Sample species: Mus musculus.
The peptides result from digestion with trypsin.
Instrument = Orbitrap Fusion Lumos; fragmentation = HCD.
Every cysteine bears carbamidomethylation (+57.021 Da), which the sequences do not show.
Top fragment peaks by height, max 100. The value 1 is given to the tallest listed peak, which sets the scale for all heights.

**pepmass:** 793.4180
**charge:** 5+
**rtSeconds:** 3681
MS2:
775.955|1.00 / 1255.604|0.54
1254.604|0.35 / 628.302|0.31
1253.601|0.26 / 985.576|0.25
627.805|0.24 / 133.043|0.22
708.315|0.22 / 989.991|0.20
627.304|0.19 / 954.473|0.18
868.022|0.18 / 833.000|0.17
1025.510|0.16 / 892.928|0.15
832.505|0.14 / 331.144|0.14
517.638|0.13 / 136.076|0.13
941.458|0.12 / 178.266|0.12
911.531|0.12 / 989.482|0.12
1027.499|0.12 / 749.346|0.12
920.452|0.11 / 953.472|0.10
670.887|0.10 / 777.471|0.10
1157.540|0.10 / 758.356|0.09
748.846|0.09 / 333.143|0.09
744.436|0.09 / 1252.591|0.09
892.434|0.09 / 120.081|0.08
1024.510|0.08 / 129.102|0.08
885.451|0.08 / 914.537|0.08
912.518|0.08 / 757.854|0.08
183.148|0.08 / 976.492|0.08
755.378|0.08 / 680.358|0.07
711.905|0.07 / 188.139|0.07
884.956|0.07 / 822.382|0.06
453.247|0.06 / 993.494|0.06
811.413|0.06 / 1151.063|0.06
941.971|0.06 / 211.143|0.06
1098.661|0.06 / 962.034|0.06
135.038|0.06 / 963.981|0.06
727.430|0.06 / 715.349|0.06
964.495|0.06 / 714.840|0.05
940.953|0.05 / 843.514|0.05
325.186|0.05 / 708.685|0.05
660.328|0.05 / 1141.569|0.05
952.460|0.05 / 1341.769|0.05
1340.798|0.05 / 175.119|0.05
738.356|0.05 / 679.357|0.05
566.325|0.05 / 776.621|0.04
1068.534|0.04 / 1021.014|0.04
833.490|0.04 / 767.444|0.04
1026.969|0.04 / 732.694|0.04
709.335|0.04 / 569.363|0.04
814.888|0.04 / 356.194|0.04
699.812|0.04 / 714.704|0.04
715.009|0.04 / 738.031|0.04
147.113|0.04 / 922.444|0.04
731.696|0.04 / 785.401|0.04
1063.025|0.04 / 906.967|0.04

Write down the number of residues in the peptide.
It contains 36 residues.

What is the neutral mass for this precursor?
3962.054 Da, where the mass equals 5 times (m/z − 1.00728).

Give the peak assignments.
| m/z | ion |
|---|---|
| 147.113 | y1+ +K |
| 744.436 | y6+ |
| 843.514 | y7+ +V |
| 914.537 | y8+ +A |
| 985.576 | y9+ +A |
| 1098.661 | y10+ +I |
| 670.887 | y12++ +NQ |
| 727.430 | y13++ +I |
| 775.955 | y14++ +P |
| 517.638 | y14+++ |
| 832.505 | y15++ +L |
| 868.022 | y16++ +A |
| 911.531 | y17++ +S |
| 569.363 | b5+ |
| 811.413 | b14++ |
| 884.956 | b15++ +F |
| 920.452 | b16++ +A |
| 963.981 | b17++ +S |
| 1021.014 | b18++ +N |
| 129.102 | y1-H2O+ |
| 767.444 | b7-H2O+ |
| 1063.025 | b19-NH3++ |
| 1141.569 | b21-H2O++ |
| 325.186 | internal-PIN |
| 356.194 | internal-INQ |
| 453.247 | internal-PINQ |
| 120.081 | immonium F |
| 133.043 | immonium C(cam) |
| 833.000 | y15++ isotope |
| 885.451 | b15++ isotope |

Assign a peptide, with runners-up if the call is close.
VLKEVESVTPEHCIFASNTSALPINQIAAVSKRPEK
Match confidence: highly likely, 90%

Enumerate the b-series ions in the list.
b5, b14, b15, b16, b17 and b18.